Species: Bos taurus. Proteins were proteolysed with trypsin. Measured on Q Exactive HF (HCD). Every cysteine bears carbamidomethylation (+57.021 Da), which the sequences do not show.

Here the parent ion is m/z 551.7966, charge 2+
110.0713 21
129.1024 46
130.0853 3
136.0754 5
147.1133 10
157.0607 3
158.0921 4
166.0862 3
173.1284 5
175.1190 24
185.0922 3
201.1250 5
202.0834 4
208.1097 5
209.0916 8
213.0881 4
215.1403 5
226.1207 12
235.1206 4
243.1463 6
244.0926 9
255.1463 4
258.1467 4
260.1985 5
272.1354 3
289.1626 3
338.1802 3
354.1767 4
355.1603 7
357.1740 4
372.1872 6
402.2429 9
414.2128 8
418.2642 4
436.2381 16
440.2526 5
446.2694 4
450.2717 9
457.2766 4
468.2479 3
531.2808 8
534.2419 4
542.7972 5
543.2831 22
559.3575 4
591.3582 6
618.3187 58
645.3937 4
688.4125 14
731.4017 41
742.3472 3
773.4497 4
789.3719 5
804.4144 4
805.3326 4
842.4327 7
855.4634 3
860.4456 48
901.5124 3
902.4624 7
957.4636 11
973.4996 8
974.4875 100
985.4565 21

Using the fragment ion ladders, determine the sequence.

For the precursor at m/z 551.7966 in charge state 2+, the neutral mass is 1101.579 Da.

y series, reading in from the C-terminus, initial value water plus a proton (19.018):
y1 175.1190: +156.1012 = R
y2 289.1626: +114.0436 = N
y3 402.2429: +113.0803 = L/I
y4 531.2808: +129.0379 = E
y5 618.3187: +87.0379 = S
y6 731.4017: +113.0830 = L/I
y7 860.4456: +129.0439 = E
y8 974.4875: +114.0419 = N
Subtracting the last y ion from MH+: 128.10 = K

In the b series, reading runs from the N-terminus and begins at a proton (1.007):
b2 243.1463: +242.1390 = a mass that would fit E + L/I, or K + N
b3 372.1872: +129.0409 = E

The spectrum is assigned to KNEISELNR, calculated mass 1101.578 Da. Telling L from I takes more than these masses.

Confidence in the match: 99%
Explained peaks:
- 158.0921: y1-NH3
- 173.1284: int IS-CO
- 175.1190: y1
- 201.1250: int IS
- 226.1207: b2-NH3
- 243.1463: b2
- 244.0926: int NE
- 272.1354: y2-NH3
- 289.1626: y2
- 354.1767: b3-H2O
- 355.1603: b3-NH3
- 357.1740: int NEI
- 372.1872: b3
- 402.2429: y3
- 468.2479: b4-NH3
- 531.2808: y4
- 542.7972: precursor-H2O^2
- 543.2831: precursor-NH3^2
- 618.3187: y5
- 731.4017: y6
- 842.4327: y7-H2O
- 860.4456: y7
- 957.4636: y8-NH3
- 974.4875: y8